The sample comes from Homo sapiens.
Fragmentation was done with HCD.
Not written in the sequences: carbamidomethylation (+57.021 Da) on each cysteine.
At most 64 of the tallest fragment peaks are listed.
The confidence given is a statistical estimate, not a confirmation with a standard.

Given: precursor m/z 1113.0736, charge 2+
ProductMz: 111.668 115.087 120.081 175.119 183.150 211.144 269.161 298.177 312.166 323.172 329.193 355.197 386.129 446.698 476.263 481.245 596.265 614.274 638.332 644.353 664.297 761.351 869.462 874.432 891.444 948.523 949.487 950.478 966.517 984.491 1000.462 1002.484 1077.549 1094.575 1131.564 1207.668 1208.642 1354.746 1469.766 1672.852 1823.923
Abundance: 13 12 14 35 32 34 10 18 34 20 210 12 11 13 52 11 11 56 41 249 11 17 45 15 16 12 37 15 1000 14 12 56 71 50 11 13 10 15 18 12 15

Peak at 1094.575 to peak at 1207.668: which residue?
The distance between the peaks is 113.093, which fits the residue mass of leucine or isoleucine (L/I), 113.084.

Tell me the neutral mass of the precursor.
With 1.00728 as the proton mass, (m/z − 1.00728) × 2 = 2224.133 Da.

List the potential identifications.
SGLPLSGGSDFLQPPQPAFPGR, 99%

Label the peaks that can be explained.
966.52 is y9, 644.35 is y6, 329.19 is y3, 1077.55 is y10-NH3, 476.26 is y4, 1094.58 is y10, 869.46 is y8, 638.33 is int(PPQPAF), 949.49 is y9-NH3, 175.12 is y1, 312.17 is y3-NH3, 211.14 is int(LP), 183.15 is int(LP-CO), 323.17 is int(QPP), 1469.77 is y13, 298.18 is int(PLS), 1354.75 is y12, 120.08 is imm. F, 984.49 is y19^2, 1207.67 is y11, 1000.46 is b11-H2O, 355.20 is b4, 1131.56 is b12